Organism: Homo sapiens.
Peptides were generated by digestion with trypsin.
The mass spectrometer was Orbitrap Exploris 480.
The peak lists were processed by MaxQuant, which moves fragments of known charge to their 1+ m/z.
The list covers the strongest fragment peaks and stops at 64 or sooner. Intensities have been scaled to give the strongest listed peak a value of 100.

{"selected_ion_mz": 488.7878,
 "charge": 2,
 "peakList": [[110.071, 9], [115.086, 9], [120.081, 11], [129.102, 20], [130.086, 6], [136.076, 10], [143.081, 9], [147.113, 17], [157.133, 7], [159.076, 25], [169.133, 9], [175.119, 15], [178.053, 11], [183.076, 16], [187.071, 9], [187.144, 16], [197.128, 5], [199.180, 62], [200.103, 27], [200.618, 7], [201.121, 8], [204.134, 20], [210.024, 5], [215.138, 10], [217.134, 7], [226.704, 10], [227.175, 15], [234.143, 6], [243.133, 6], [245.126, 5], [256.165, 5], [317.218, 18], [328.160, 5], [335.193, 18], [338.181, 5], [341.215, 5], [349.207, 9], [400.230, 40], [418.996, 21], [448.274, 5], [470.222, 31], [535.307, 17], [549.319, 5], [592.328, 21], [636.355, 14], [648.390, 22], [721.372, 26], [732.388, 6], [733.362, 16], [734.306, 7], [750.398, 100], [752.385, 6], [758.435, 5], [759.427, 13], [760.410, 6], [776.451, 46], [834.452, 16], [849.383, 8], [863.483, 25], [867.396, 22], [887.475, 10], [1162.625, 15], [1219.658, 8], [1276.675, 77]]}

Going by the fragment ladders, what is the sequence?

The precursor at m/z 488.7878, charge 2+, has a neutral mass of 975.561 Da.

y ladder as read from the C-terminus, with water plus a proton (19.018) as the base:
y1 147.113: +128.095 = K
y2 234.143: +87.030 = S
y3 335.193: +101.050 = T
y4 448.274: +113.081 = L/I
y5 535.307: +87.033 = S
y6 648.390: +113.083 = L/I
y7 776.451: +128.061 = Q
Difference between MH+ and the last y ion: 200.12 = a mass that would fit L/I + S, or T + V

Combined: {200.12}QLSLTSK. These steps give only the mass of each gap. Each L may be isoleucine.

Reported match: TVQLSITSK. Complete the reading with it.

Gap 200.12 -> TV (200.116)
Its calculated mass is 975.560 Da, and the precursor gives 975.561.

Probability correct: 0.99
Labelled peaks: y1 = 147.113, y2 = 234.143, y3 = 335.193, y4 = 448.274, y5 = 535.307, y6 = 648.390, y7 = 776.451, b2 = 201.121, y1-H2O = 129.102, y1-NH3 = 130.086, y7-H2O = 758.435, y7-NH3 = 759.427